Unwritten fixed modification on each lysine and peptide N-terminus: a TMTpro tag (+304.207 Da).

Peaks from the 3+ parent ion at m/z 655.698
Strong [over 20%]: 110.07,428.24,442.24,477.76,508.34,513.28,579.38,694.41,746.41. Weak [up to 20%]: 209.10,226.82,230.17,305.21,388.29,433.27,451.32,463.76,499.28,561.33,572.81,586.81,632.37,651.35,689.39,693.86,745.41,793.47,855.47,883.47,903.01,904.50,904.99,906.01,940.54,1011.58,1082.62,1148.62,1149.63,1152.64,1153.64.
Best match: QQAGGHAAFVDAGK (99%)
Formula: C74[13C]14H139N21[15N]4O25 | Share of listed intensity explained: 75% | Precursor neutral mass: 1964.072 Da | Order not shown by the fragments: none
Ion assignments:
imm. H: 110.07
internal-HA: 209.10
whole tag: 305.21
b1: 433.27
b6²⁺: 442.24
y1: 451.32
b7²⁺: 477.76
y2: 508.34
b8²⁺: 513.28
b2: 561.33
y3: 579.38
b9²⁺: 586.81
b3: 632.37
b4: 689.39
b11²⁺: 693.86
y4: 694.41
b5: 746.41
y5: 793.47
a6: 855.47
b6: 883.47
y6: 940.54
y7: 1011.58
y8: 1082.62

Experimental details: The proteins underwent trypsin digestion. Measured on Orbitrap Fusion Lumos.